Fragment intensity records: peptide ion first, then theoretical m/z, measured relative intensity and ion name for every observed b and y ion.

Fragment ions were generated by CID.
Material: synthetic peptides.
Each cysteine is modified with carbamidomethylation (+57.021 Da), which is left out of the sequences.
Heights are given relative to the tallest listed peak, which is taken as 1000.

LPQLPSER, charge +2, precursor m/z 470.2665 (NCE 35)
<pre>
175.119[20] y1;
211.144[40] b2;
244.627[70] y4(2+);
339.203[80] b3;
365.198[30] y6(2+);
391.194[20] y3;
413.725[1000] y7(2+);
452.287[150] b4;
488.246[360] y4;
549.340[10] b5;
601.330[140] y5;
729.389[170] y6;
765.414[10] b7;
826.442[20] y7
</pre>

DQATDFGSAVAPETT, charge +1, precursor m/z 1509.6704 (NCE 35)
<pre>
447.209[10] y4;
518.246[30] y5;
678.273[20] b6;
688.351[20] y7;
735.294[10] b7;
775.383[20] y8;
822.326[30] b8;
832.405[40] y9;
893.364[110] b9;
979.473[40] y10;
992.432[460] b10;
1063.469[1000] b11;
1094.500[10] y11;
1160.522[10] b12;
1195.548[20] y12;
1266.585[20] y13;
1289.564[60] b13;
1390.612[140] b14
</pre>

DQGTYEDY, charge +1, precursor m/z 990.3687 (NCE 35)
<pre>
402.162[40] b4;
565.225[130] b5;
589.214[130] y4;
690.262[50] y5;
694.268[330] b6;
747.283[190] y6;
809.295[1000] b7;
875.342[30] y7
</pre>

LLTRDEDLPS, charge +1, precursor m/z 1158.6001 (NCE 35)
<pre>
484.324[20] b4;
599.351[40] b5;
728.394[60] b6;
843.421[1000] b7;
956.505[200] b8;
1053.557[220] b9
</pre>

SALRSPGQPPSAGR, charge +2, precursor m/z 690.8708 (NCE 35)
<pre>
272.160[52] b3;
303.178[26] y3;
335.188[26] b7(2+);
385.201[26] y8(2+);
390.210[39] y4;
428.262[390] b4;
447.743[26] b9(2+);
477.244[13] y10(2+);
487.262[169] y5;
496.270[13] b10(2+);
515.294[195] b5;
539.786[26] b11(2+);
555.294[52] y11(2+);
575.304[26] b12(2+);
584.315[844] y6;
603.815[52] b13(2+);
611.836[52] y12(2+);
612.346[65] b6;
647.355[65] y13(2+);
669.368[260] b7;
712.374[52] y7;
769.395[247] y8;
797.426[1000] b8;
866.448[805] y9;
894.479[65] b9;
953.480[610] y10;
991.532[13] b10;
1078.564[65] b11;
1149.601[39] b12;
1206.623[143] b13
</pre>

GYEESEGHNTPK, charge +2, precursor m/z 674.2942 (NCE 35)
<pre>
221.092[171] b2;
244.166[268] y2;
345.213[219] y3;
350.135[122] b3;
435.209[73] y8(2+);
459.256[342] y4;
479.177[98] b4;
499.731[171] y9(2+);
564.252[683] y10(2+);
566.209[49] b5;
596.315[195] y5;
601.241[73] b11(2+);
645.784[122] y11(2+);
653.337[976] y6;
695.252[49] b6;
752.273[49] b7;
782.379[439] y7;
869.411[1000] y8;
889.332[342] b8;
998.454[634] y9;
1003.375[293] b9;
1104.423[732] b10;
1127.496[268] y10
</pre>

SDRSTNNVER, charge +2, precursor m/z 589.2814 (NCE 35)
<pre>
175.119[70] y1;
304.162[10] y2;
331.149[10] b6(2+);
359.167[30] b3;
403.230[40] y3;
437.704[10] b8(2+);
446.199[20] b4;
488.252[1000] y8(2+);
502.226[30] b9(2+);
517.273[90] y4;
547.247[90] b5;
631.316[30] y5;
661.290[30] b6;
732.363[50] y6;
775.333[40] b7;
819.396[180] y7;
874.401[80] b8;
975.497[10] y8;
1003.444[280] b9
</pre>

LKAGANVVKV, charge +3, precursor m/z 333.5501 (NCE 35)
<pre>
118.086[60] y1;
157.115[40] b3(2+);
173.128[20] y3(2+);
185.626[40] b4(2+);
221.145[40] b5(2+);
222.663[110] y4(2+);
242.186[210] b2;
246.181[270] y2;
278.166[120] b6(2+);
279.684[100] y5(2+);
313.223[80] b3;
315.203[150] y6(2+);
327.700[510] b7(2+);
345.250[1000] y3;
370.245[70] b4;
377.235[70] b8(2+);
379.232[730] y8(2+);
441.282[190] b5;
443.279[950] y9(2+);
444.318[530] y4;
555.325[270] b6;
558.361[30] y5;
654.393[20] b7
</pre>

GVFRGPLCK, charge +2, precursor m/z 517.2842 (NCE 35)
<pre>
147.113[30] y1;
157.097[30] b2;
287.655[40] y5(2+);
304.166[40] b3;
307.143[460] y2;
364.216[50] b7(2+);
365.705[50] y6(2+);
420.228[70] y3;
439.239[380] y7(2+);
444.231[100] b8(2+);
460.267[300] b4;
488.773[220] y8(2+);
574.302[230] y5;
614.341[30] b6;
727.425[1000] b7;
730.403[80] y6;
877.471[210] y7;
887.456[620] b8
</pre>

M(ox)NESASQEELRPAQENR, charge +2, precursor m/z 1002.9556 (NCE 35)
<pre>
289.162[61] y2;
556.794[61] y9(2+);
685.345[30] y11(2+);
714.353[485] y6;
728.861[121] y12(2+);
764.288[91] b7;
807.895[1000] y14(2+);
858.878[30] b15(2+);
870.454[91] y7;
872.416[242] y15(2+);
893.331[91] b8;
929.438[151] y16(2+);
983.538[424] y8;
1022.373[61] b9;
1112.581[151] y9;
1291.558[151] b11;
1716.749[182] b15;
1830.792[30] b16
</pre>

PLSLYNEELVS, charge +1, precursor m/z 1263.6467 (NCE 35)
<pre>
574.324[40] b5;
688.366[20] b6;
817.409[80] b7;
946.452[170] b8;
1059.536[340] b9;
1158.604[1000] b10
</pre>

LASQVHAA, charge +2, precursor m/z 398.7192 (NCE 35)
<pre>
161.092[20] y2;
185.128[400] b2;
272.160[40] b3;
298.151[210] y3;
306.659[140] y6(2+);
318.677[20] b6(2+);
342.177[30] y7(2+);
354.195[230] b7(2+);
499.287[30] b5;
525.278[40] y5;
612.310[1000] y6;
636.346[30] b6;
683.347[120] y7
</pre>

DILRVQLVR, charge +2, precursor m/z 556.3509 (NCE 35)
<pre>
175.119[70] y1;
229.118[20] b2;
385.753[10] y6(2+);
387.271[20] y3;
442.295[40] y7(2+);
498.837[1000] y8(2+);
515.330[50] y4;
597.372[10] b5;
614.398[110] y5;
725.430[40] b6;
838.515[70] b7;
937.583[190] b8
</pre>